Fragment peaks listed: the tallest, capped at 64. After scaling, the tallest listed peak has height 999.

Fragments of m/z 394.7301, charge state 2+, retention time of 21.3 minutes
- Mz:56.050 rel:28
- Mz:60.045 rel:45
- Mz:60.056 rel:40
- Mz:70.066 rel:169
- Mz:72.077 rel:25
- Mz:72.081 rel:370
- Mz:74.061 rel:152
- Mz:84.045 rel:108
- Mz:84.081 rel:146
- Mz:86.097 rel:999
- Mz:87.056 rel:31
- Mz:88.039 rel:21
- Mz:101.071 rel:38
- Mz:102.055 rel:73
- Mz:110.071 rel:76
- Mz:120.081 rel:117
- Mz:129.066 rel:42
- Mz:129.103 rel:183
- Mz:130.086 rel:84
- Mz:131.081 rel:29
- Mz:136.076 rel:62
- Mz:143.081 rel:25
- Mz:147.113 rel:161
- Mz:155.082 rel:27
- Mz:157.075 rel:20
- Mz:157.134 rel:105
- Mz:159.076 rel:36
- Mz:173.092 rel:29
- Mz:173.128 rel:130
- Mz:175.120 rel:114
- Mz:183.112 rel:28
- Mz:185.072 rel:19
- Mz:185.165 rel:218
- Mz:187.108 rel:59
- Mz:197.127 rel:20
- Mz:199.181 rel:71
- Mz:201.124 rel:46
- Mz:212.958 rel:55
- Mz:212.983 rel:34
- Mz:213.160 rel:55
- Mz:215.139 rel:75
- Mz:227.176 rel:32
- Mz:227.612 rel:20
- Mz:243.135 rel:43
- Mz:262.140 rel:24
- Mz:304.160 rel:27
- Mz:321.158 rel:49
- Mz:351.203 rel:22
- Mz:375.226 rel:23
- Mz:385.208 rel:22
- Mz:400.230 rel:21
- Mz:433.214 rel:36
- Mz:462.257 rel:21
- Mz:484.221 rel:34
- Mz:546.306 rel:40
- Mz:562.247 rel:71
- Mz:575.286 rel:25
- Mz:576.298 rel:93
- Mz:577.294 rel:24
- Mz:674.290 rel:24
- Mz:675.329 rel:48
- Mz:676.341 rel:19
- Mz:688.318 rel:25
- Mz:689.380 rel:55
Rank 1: VLNSLDK
How sure: leaning, 70%
Other candidates: VINSLDK - doubtful, 30%
Mass alone cannot separate the I and L versions.
Precursor neutral mass: 787.446 Da
Peak annotations, assuming the first: 60.045 = imm(S) | 72.081 = imm(V) | 84.081 = imm(K-NH3) | 86.097 = imm(L/I) | 87.056 = imm(N) | 88.039 = imm(D) | 129.103 = y1-H2O | 130.086 = y1-NH3 | 147.113 = y1 | 173.128 = int(SL-CO) | 183.112 = int(SL-H2O) | 185.165 = a2 | 201.124 = int(SL) | 213.160 = b2 | 262.140 = y2 | 375.226 = y3 | 462.257 = y4 | 576.298 = y5 | 689.380 = y6

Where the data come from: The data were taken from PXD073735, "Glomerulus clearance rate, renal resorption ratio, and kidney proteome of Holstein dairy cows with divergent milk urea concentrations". This sample is of Bos taurus origin. Sample conditions: strain: German Holstein; material: kidney cortex and medulla; medium: total mixed ration, 15% crude protein. The proteins had been digested by trypsin. MS/MS acquired on Q Exactive HF.